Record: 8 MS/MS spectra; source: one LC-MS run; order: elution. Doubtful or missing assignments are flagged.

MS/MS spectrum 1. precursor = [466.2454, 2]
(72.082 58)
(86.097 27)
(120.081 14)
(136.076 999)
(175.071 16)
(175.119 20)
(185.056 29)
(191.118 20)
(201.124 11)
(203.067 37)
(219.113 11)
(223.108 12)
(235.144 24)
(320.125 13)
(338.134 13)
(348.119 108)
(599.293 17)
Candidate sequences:
1. ETAQLVDR, possible, 60%
Annotation:
* 175.12 = y1 +R
* 72.08 = imm V
* 86.10 = imm L/I

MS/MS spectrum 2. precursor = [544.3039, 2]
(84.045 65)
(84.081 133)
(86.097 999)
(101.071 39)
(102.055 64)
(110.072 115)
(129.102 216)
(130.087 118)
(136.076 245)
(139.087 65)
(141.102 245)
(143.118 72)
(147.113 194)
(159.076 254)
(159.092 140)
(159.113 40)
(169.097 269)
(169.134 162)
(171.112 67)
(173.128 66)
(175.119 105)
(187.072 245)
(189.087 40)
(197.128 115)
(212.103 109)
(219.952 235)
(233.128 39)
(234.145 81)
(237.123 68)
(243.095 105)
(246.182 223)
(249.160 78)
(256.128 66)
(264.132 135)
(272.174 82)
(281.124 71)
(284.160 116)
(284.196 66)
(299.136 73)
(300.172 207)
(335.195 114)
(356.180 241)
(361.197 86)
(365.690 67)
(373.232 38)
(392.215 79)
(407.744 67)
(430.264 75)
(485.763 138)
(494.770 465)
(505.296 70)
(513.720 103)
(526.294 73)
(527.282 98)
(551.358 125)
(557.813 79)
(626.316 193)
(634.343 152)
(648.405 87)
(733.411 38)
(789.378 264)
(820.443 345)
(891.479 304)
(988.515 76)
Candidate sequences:
1. VPASVEITGSK, confident, 99%
Modifications: none
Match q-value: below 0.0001
Annotation:
* 147.11 = y1 +K
* 234.15 = y2 +S
* 392.22 = y4 +TG
* 505.30 = y5 +I
* 634.34 = y6 +E
* 733.41 = y7 +V
* 820.44 = y8 +S
* 891.48 = y9 +A
* 494.77 = y10^2 +P
* 197.13 = b2 +VP
* 129.10 = y1-H2O
* 130.09 = y1-NH3
* 485.76 = y10-H2O^2
* 169.13 = a2
* 256.13 = internal-PAS
* 84.05 = imm E-H2O
* 84.08 = imm K-NH3
* 86.10 = imm L/I
* 102.06 = imm E

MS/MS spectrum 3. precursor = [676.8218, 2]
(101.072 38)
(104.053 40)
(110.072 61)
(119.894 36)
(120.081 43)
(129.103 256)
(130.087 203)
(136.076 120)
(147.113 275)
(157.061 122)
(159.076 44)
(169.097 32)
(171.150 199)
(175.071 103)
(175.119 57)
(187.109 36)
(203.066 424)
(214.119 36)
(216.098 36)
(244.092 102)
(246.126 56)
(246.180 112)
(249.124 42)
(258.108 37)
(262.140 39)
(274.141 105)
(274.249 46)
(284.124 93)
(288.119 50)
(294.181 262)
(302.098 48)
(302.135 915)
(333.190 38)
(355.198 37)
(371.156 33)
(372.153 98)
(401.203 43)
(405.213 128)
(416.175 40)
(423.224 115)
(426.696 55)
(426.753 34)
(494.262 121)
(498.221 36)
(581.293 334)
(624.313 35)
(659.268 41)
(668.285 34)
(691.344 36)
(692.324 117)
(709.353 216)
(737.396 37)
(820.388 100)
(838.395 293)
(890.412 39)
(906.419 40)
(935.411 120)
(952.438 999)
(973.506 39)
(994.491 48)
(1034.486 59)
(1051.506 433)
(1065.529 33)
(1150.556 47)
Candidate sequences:
1. SDVVNEQSAEFK, confident, 99%
Modifications: none
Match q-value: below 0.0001
Annotation:
* 147.11 = y1 +K
* 294.18 = y2 +F
* 423.22 = y3 +E
* 494.26 = y4 +A
* 581.29 = y5 +S
* 709.35 = y6 +Q
* 838.40 = y7 +E
* 952.44 = y8 +N
* 1051.51 = y9 +V
* 203.07 = b2 +SD
* 302.14 = b3 +V
* 401.20 = b4 +V
* 129.10 = y1-H2O
* 130.09 = y1-NH3
* 405.21 = y3-H2O
* 691.34 = y6-H2O
* 692.32 = y6-NH3
* 820.39 = y7-H2O
* 935.41 = y8-NH3
* 1034.49 = y9-NH3
* 284.12 = b3-H2O
* 498.22 = b5-NH3
* 175.07 = a2
* 274.14 = a3
* 159.08 = internal-SA
* 214.12 = internal-VN
* 216.10 = internal-QS
* 244.09 = internal-NE
* 258.11 = internal-EQ
* 288.12 = internal-SAE
* 372.15 = internal-NEQ
* 416.18 = internal-EQSA
* 101.07 = imm Q
* 120.08 = imm F

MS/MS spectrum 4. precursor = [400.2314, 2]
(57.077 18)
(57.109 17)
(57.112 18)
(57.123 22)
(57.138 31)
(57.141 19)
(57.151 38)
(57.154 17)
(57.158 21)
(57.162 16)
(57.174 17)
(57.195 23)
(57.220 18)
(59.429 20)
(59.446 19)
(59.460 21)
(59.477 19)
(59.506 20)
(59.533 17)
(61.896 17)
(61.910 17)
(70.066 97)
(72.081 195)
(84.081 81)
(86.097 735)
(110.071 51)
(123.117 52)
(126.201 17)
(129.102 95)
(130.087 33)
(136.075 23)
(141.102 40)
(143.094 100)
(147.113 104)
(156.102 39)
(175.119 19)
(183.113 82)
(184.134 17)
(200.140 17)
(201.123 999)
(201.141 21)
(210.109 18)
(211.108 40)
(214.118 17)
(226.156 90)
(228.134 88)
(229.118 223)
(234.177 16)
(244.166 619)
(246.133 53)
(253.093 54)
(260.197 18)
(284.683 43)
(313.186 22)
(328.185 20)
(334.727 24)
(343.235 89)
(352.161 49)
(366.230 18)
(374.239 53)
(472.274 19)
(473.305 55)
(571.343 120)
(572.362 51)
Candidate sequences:
1. DIVEVPK, confident, 99%
Modifications: none
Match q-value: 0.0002
Annotation:
* 147.11 = y1 +K
* 244.17 = y2 +P
* 343.24 = y3 +V
* 472.27 = y4 +E
* 571.34 = y5 +V
* 229.12 = b2 +DI
* 328.19 = b3 +V
* 129.10 = y1-H2O
* 130.09 = y1-NH3
* 226.16 = y2-H2O
* 211.11 = b2-H2O
* 201.12 = a2
* 70.07 = imm P
* 72.08 = imm V
* 84.08 = imm K-NH3
* 86.10 = imm L/I

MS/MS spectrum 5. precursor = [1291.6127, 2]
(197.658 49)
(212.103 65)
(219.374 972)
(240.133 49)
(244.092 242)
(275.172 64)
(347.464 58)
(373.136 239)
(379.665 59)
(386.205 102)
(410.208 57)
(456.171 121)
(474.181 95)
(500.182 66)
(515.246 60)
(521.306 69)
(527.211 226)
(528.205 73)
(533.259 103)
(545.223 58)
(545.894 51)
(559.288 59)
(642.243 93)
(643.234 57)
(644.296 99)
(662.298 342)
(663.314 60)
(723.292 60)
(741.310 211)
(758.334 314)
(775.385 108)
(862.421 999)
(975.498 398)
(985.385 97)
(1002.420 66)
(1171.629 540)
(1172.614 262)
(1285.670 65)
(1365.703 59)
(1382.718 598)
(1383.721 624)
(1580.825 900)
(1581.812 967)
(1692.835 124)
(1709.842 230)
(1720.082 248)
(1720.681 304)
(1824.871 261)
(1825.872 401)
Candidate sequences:
1. NEETANVDEPTPNPVISIEEEQK, confident, 99%
Modifications: none
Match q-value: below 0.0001
Annotation:
* 275.17 = y2 +QK
* 533.26 = y4 +EE
* 662.30 = y5 +E
* 775.39 = y6 +I
* 862.42 = y7 +S
* 975.50 = y8 +I
* 1171.63 = y10 +PV
* 1285.67 = y11 +N
* 1382.72 = y12 +P
* 1580.83 = y14 +PT
* 1709.84 = y15 +E
* 1824.87 = y16 +D
* 244.09 = b2 +NE
* 373.14 = b3 +E
* 474.18 = b4 +T
* 545.22 = b5 +A
* 758.33 = b7 +NV
* 1002.42 = b9 +DE
* 386.21 = y3-H2O
* 515.25 = y4-H2O
* 644.30 = y5-H2O
* 1365.70 = y12-NH3
* 1692.84 = y15-NH3
* 456.17 = b4-H2O
* 527.21 = b5-H2O
* 642.24 = b6-NH3
* 741.31 = b7-NH3
* 985.39 = b9-NH3
* 212.10 = internal-PN
* 521.31 = internal-PNPVI
* 1383.72 = y12 iso1
* 1825.87 = y16 iso1

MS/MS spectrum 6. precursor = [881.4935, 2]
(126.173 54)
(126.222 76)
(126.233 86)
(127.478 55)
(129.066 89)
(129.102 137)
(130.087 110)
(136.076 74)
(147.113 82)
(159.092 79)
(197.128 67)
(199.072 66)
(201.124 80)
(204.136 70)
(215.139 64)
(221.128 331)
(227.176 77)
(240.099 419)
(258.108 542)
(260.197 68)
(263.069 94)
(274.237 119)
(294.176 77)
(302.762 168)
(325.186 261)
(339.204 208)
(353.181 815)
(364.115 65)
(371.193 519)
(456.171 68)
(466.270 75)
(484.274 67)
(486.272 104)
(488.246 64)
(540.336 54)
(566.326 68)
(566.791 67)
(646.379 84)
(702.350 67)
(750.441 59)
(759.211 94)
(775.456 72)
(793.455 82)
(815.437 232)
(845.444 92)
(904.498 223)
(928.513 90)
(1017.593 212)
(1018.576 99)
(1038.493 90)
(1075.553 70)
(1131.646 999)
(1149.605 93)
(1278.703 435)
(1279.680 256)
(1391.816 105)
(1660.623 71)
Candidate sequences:
1. EQLLFPLQFSELLGK, confident, 99%
Modifications: none
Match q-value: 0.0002
Annotation:
* 147.11 = y1 +K
* 204.14 = y2 +G
* 646.38 = y6
* 793.46 = y7 +F
* 1131.65 = y10 +PLQ
* 566.33 = y10^2
* 1278.70 = y11 +F
* 1391.82 = y12 +L
* 258.11 = b2 +EQ
* 371.19 = b3 +L
* 484.27 = b4 +L
* 129.10 = y1-H2O
* 130.09 = y1-NH3
* 240.10 = b2-H2O
* 353.18 = b3-H2O
* 466.27 = b4-H2O
* 227.18 = internal-LL
* 339.20 = internal-PLQ
* 486.27 = internal-FPLQ
* 702.35 = internal-PLQFSE

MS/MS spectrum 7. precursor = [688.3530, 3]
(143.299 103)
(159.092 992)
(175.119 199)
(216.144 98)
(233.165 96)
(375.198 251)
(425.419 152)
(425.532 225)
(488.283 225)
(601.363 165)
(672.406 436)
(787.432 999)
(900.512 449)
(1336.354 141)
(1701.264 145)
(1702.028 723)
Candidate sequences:
1. FLDNSIDTAWLDALIAER, probable, 90%
Modifications: none
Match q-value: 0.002
Annotation:
* 175.12 = y1 +R
* 375.20 = y3 +AE
* 488.28 = y4 +I
* 601.36 = y5 +L
* 672.41 = y6 +A
* 787.43 = y7 +D
* 900.51 = y8 +L
* 233.17 = a2
* 159.09 = imm W

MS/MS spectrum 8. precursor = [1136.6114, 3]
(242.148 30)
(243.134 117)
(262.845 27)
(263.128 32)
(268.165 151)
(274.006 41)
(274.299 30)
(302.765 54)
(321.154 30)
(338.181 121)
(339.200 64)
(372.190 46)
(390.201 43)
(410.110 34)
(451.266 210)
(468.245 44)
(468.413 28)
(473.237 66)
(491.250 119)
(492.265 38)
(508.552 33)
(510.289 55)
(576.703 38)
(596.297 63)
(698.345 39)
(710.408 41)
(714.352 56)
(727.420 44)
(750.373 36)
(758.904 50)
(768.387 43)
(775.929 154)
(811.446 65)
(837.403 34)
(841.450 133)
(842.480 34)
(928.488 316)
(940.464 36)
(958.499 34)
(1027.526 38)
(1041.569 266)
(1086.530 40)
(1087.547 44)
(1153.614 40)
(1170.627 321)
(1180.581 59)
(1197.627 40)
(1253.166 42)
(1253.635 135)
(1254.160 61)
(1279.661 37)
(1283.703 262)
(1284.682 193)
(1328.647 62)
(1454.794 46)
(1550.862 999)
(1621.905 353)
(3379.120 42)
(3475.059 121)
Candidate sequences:
1. EIFTPIQEQTASLQTVAPGLLELSNYILYR, confident, 99%
Modifications: none
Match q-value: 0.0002
Annotation:
* 338.18 = y2 +YR
* 451.27 = y3 +L
* 727.42 = y5 +YI
* 841.45 = y6 +N
* 928.49 = y7 +S
* 1041.57 = y8 +L
* 1170.63 = y9 +E
* 1283.70 = y10 +L
* 1550.86 = y13 +PGL
* 775.93 = y13^2
* 1621.91 = y14 +A
* 811.45 = y14^2
* 243.13 = b2 +EI
* 390.20 = b3 +F
* 491.25 = b4 +T
* 958.50 = b8
* 1086.53 = b9 +Q
* 321.15 = y2-NH3
* 372.19 = b3-H2O
* 473.24 = b4-H2O
* 940.46 = b8-H2O
* 1328.65 = b12-NH3
* 242.15 = internal-IQ
* 268.17 = internal-VAP
* 339.20 = internal-PIQ
* 468.25 = internal-PIQE
* 510.29 = internal-PGLLE

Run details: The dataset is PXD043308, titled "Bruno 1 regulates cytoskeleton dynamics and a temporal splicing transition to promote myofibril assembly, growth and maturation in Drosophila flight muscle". Material from Drosophila melanogaster was analysed. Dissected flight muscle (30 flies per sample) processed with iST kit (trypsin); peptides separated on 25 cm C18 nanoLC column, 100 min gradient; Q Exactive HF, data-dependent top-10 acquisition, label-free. The sample: material: flight muscle. The digestion used trypsin. These are HCD spectra acquired on Q Exactive HF.